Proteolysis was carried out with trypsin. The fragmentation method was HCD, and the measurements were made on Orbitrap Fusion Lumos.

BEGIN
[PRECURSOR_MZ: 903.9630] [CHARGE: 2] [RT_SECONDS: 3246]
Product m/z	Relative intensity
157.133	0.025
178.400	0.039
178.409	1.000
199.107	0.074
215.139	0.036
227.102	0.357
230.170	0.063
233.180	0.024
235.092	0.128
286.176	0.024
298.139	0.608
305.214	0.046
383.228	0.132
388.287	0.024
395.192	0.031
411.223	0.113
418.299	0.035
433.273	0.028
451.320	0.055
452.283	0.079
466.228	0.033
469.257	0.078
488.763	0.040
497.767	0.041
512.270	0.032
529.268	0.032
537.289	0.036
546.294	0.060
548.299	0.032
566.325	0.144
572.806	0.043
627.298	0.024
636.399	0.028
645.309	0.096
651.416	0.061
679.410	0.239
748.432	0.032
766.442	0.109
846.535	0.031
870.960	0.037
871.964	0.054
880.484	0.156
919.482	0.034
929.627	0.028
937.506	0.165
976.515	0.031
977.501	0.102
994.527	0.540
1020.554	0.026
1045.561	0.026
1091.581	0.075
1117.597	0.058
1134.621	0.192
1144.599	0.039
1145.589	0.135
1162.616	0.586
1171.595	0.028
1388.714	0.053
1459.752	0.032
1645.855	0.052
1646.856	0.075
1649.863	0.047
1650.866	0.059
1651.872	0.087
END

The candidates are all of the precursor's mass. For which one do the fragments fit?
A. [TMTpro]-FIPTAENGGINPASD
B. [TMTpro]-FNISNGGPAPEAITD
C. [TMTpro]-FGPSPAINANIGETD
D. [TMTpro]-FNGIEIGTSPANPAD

Choice B ([TMTpro]-FNISNGGPAPEAITD). Matched b and y ions per candidate: 2 for A, 13 for B, 2 for C and 2 for D.

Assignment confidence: 0.99
Interpreted peaks: {"internal PE-CO": 199.107, "internal IT": 215.139, "internal PE": 227.102, "y2": 235.092, "internal AIT": 286.176, "internal APE": 298.139, "whole tag": 305.214, "internal PAPE": 395.192, "internal PEAI": 411.223, "b1": 452.283, "internal PAPEA": 466.228, "internal PEAIT": 512.270, "b2": 566.325, "y6-H2O": 627.298, "y6": 645.309, "a3": 651.416, "b3": 679.410, "b4-H2O": 748.432, "b4": 766.442, "b5": 880.484, "b6": 937.506, "b7-H2O": 976.515, "b7-NH3": 977.501, "b7": 994.527, "b8": 1091.581, "a9": 1134.621, "b9-H2O": 1144.599, "b9-NH3": 1145.589, "b9": 1162.616, "b11": 1388.714, "b12": 1459.752}